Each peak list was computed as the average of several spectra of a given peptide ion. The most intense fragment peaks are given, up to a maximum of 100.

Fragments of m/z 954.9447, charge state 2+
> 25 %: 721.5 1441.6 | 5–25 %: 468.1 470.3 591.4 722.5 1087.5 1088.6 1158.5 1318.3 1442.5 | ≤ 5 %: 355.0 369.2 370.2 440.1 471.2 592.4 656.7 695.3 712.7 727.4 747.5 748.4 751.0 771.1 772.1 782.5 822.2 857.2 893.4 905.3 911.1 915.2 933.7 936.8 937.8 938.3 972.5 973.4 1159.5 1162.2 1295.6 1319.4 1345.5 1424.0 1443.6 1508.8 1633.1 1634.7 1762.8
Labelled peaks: 591.4 [y5+], 972.5 [y9+], 1087.5 [y10+ +D], 1158.5 [y11+ +A], 1441.6 [y14+ +PGE], 721.5 [y14++], 771.1 [y15++ +V], 369.2 [b3+ +Q[Gln->pyro-Glu]EQ], 468.1 [b4+ +V], 822.2 [b8+], 1318.3 [b13+], 1762.8 [b17+], 440.1 [a4+], 592.4 [y5+ iso1], 973.4 [y9+ iso1], 1088.6 [y10+ iso1], 1159.5 [y11+ iso1], 1319.4 [b13+ iso1], 1442.5 [y14+ iso1]
Match: Q[Gln->pyro-Glu]EQVPGEADPQGVSEVEK
Assignment confidence: 90%
Modified residues: cyclisation to pyroglutamate on Q1 | Formula: C80H125N21O33 | Bond coverage: 7 of 17 | Source protein: Opioid growth factor receptor (Ogfr, Q9QXY4) | Organism: Rattus norvegicus

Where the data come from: The sample analysed here came from Rattus norvegicus. MS/MS fragmentation: CID. Fragments were measured at unit resolution, so match them within 0.5 m/z.